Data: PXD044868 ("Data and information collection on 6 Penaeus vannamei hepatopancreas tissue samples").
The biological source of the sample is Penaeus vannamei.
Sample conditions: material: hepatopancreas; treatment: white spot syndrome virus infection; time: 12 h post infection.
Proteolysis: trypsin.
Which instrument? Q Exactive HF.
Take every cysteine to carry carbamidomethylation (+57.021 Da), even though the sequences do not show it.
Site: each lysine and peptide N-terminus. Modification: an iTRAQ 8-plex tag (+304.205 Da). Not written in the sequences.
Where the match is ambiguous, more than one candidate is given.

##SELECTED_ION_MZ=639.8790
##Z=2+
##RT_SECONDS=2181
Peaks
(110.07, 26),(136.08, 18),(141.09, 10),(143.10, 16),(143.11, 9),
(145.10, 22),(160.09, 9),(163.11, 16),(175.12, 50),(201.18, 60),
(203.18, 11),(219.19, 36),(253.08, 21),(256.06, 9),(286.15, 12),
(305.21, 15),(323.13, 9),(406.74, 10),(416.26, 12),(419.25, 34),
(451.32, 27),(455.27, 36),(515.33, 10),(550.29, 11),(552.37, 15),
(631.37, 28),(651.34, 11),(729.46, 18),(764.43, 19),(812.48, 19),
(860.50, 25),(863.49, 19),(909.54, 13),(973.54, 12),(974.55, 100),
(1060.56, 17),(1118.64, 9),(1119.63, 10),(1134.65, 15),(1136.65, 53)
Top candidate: NMTIVLQR
Match confidence: almost certain
PTMs: only the fixed ones | Calculated mass: 1277.7432 Da | Bonds covered: 6 of 7 | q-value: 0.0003 | Protein's organism: Penaeus vannamei | Stretches of unproven order: L6-Q7
Peaks accounted for:
  175.12 y1
  286.15 y2-NH3
  305.21 whole tag
  416.26 y3
  419.25 b1
  515.33 y4
  550.29 b2
  631.37 parent-NH3++
  651.34 b3
  729.46 y6
  764.43 b4
  860.50 y7
  863.49 b5